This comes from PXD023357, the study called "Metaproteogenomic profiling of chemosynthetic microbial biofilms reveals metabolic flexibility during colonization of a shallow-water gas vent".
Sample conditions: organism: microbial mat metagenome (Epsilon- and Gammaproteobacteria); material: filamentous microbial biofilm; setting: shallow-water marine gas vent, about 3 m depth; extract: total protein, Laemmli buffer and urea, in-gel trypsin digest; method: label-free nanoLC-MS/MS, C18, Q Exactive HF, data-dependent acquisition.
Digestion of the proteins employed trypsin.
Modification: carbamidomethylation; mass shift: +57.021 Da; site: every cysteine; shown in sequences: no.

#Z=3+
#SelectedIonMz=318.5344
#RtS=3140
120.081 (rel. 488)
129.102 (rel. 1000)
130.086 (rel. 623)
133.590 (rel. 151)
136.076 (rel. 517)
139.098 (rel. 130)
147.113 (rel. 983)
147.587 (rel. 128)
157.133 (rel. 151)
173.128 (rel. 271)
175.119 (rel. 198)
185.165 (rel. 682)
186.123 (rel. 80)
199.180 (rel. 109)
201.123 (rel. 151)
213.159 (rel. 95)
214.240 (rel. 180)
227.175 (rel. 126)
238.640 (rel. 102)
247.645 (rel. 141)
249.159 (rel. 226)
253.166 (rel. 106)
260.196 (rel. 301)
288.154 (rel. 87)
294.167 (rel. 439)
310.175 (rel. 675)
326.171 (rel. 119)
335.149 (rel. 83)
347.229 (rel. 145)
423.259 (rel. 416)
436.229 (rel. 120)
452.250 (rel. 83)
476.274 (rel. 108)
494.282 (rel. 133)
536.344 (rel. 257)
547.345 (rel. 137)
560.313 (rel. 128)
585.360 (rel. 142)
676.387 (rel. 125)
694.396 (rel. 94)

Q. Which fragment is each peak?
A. y(1) +K 147.113; y(2) +I 260.196; y(3) +S 347.229; y(5) +SL 547.345; b(2) +RH 294.167; b(2)++ 147.587; b(4) +LS 494.282; b(4)++ 247.645; b(6) +LS 694.396; y(1)-H2O 129.102; y(1)-NH3 130.086; b(4)-H2O 476.274; b(4)-H2O++ 238.640; b(6)-H2O 676.387; int. SLS 288.154

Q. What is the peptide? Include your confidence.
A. RHLSLSIK (0.99)